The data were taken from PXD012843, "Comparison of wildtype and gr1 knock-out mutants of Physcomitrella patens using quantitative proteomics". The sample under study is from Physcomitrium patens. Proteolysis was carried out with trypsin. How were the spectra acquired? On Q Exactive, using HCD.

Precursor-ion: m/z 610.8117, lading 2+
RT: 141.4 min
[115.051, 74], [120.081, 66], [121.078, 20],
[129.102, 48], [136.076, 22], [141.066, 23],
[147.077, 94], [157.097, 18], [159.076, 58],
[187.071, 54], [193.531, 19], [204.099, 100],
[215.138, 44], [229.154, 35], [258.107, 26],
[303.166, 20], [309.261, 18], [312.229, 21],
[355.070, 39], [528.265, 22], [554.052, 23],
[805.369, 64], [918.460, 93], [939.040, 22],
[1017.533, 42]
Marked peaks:
115.051: int GG
120.081: Imm-F
129.102: int VG-CO
147.077: y2+
157.097: int VG
204.099: y3+
303.166: y4+
805.369: b7+
918.460: b8+
1017.533: b9+
Match: KEDIDGFLVGGA [90%]
Formula: C54H85N13O19; Monoisotopic mass: 1219.6085 Da; Precursor error: +0.3 ppm; Intensity explained: 58%; Bond coverage: 4 of 11; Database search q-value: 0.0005; Observed mass: 1219.609 Da